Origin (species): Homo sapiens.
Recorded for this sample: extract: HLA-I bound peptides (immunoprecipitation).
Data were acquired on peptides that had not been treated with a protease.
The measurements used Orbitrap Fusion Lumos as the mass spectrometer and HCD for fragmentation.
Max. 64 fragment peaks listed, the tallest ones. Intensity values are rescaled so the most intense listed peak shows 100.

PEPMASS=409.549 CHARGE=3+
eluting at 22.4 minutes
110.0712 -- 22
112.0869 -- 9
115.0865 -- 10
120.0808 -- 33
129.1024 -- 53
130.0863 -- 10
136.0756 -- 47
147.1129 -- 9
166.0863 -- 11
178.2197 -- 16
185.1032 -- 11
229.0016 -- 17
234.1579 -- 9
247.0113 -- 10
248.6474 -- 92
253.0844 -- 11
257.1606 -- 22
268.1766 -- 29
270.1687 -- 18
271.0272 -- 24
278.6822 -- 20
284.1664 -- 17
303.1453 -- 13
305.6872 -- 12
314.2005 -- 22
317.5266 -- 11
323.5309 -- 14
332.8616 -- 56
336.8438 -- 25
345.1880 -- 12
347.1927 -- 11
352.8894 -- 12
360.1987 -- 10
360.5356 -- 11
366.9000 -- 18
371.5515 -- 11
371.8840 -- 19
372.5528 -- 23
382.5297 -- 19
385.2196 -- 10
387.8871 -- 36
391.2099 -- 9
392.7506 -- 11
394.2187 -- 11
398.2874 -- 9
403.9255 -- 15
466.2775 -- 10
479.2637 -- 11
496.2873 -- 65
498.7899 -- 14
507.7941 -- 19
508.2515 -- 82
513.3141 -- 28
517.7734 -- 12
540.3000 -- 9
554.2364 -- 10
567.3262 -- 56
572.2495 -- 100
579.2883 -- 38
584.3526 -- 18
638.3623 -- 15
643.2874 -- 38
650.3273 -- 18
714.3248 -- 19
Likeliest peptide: KRLDAAYRSM[Oxidation] (very high, 99%)
Formula: C51H87N17O16S; Explained intensity: 52%; Backbone bonds with an ion: 5 of 9; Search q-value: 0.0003; Protein match: YTH domain-containing family protein 2 (YTHDF2, Q9Y5A9); Residues: 440-449; Protein's organism: Homo sapiens; Precursor neutral mass: 1225.625 Da
Peak identities:
m/z 572.2495: y(4)
m/z 248.6474: b(4)-NH3^2
m/z 508.2515: y(4)-CH4SO
m/z 496.2873: b(4)-NH3
m/z 567.3262: b(5)-NH3
m/z 136.0756: imm. Y
m/z 579.2883: y(5)-CH4SO
m/z 643.2874: y(5)
m/z 268.1766: b(2)-NH3
m/z 513.3141: b(4)
m/z 257.1606: b(4)^2
m/z 714.3248: y(6)
m/z 584.3526: b(5)
m/z 650.3273: y(6)-CH4SO
m/z 284.1664: b(5)-NH3^2
m/z 638.3623: b(6)-NH3
m/z 345.1880: y(3)-CH4SO
m/z 253.0844: y(2)
m/z 479.2637: b(8)-NH3^2
m/z 554.2364: y(4)-H2O
m/z 385.2196: internal RLD
m/z 398.2874: b(3)
m/z 112.0869: imm. R-NH3
m/z 391.2099: internal AYR